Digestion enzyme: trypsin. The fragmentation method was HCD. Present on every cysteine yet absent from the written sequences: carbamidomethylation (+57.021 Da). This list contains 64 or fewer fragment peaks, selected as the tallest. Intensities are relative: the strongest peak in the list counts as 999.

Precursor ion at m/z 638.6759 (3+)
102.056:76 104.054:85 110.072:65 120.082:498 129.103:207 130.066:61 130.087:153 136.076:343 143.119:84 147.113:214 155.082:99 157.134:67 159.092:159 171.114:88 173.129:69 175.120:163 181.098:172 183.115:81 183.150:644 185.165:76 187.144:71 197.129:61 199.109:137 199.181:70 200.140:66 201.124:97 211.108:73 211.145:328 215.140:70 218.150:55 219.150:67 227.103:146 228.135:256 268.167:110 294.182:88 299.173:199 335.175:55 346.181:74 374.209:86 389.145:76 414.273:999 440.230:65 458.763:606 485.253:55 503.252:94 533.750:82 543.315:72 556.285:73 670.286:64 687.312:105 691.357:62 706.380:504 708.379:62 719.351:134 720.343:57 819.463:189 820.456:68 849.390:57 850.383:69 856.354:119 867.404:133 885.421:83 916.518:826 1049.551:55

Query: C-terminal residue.
It is lysine (K).

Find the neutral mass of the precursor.
With 1.00728 as the proton mass, (m/z − 1.00728) × 3 = 1913.006 Da.

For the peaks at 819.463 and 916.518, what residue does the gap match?
Peak-to-peak difference 97.055; matches proline (P), residue mass 97.053.

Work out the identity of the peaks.
102.056 is immonium E, 129.103 is y_1-H2O, 130.087 is y_1-NH3, 136.076 is immonium Y, 143.119 is int. GL-CO, 147.113 is y_1, 155.082 is int. PG, 159.092 is immonium W, 171.114 is int. GL, 181.098 is int. PT-H2O, 183.150 is int. LP-CO, 187.144 is int. TL-CO, 197.129 is int. TL-H2O, 199.109 is int. PT, 200.140 is a_2, 211.108 is b_2-NH3, 211.145 is int. LP, 215.140 is int. TL, 227.103 is int. EP, 228.135 is b_2, 268.167 is int. PGL, 299.173 is b_3, 374.209 is int. PIY, 389.145 is int. WN(deam)S, 414.273 is y_4, 458.763 is y_8(2+), 485.253 is b_4, 503.252 is int. PIYE, 543.315 is y_5, 670.286 is b_6-NH3, 687.312 is b_6, 706.380 is y_6, 819.463 is y_7, 867.404 is b_8-H2O, 885.421 is b_8, 916.518 is y_8

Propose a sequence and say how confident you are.
INAWN(deam)SPTLPIYEPGLK [0.99]

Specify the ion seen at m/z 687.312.
That peak, m/z 687.312, is b_6: the first 6 residues (INAWNS), charge 1+.

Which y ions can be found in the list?
y1, y4, y5, y6, y7 and y8.

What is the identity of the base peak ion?
At m/z 414.273 the ion is y_4, which denotes the last 4 residues (PGLK), charge 1+.

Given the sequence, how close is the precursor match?
m/z calculated: 638.6718. Resulting error: +6.5 ppm.